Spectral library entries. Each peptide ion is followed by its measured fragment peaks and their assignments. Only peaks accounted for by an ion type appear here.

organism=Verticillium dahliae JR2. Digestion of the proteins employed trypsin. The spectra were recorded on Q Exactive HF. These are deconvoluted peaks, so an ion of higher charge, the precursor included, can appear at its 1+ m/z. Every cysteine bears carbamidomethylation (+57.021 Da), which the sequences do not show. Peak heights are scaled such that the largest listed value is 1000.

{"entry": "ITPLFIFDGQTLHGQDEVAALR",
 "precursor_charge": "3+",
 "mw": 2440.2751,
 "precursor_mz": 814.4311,
 "peaks": [[171.113,19,"VA internal"],[175.119,173,"y1"],[181.098,18,"TP-H2O internal"],[183.149,987,"PL-CO internal"],[186.087,17,"GQ internal"],[187.144,335,"a2"],[197.129,47,"b2-H2O"],[199.108,52,"TP internal"],[211.144,896,"PL internal"],[215.139,198,"b2"],[233.165,239,"LF-CO internal"],[261.160,178,"LF internal"],[288.203,73,"y2"],[294.181,100,"b3-H2O"],[301.114,17,"DGQ internal"],[312.191,106,"b3"],[358.213,803,"PLF internal"],[359.237,76,"y3"],[425.277,17,"b4"],[430.275,134,"y4"],[448.181,18,"FDGQ internal"],[459.261,30,"TPLF internal"],[471.298,165,"PLFI internal"],[529.346,90,"y5"],[544.349,15,"a5"],[554.334,38,"b5-H2O"],[572.345,50,"b5"],[604.826,21,"y11^2+"],[618.364,18,"PLFIF internal"],[655.350,40,"y12^2+"],[658.390,264,"y6"],[733.391,90,"b13-H2O^2+"],[739.378,18,"y14-NH3^2+"],[773.416,109,"y7"],[884.451,17,"y8-NH3"],[901.477,93,"y8"],[958.495,812,"y9"],[1000.506,34,"y18-NH3^2+"],[1095.553,1000,"y10"],[1208.644,196,"y11"],[1309.677,186,"y12"],[1494.766,525,"y14"],[1609.794,339,"y15"],[1738.859,50,"y16-H2O"],[1756.861,880,"y16"],[1852.918,38,"y17-NH3"],[1869.948,401,"y17"],[2017.013,735,"y18"],[2130.094,208,"y19"],[2227.160,285,"y20"]]}
P(correct): 0.99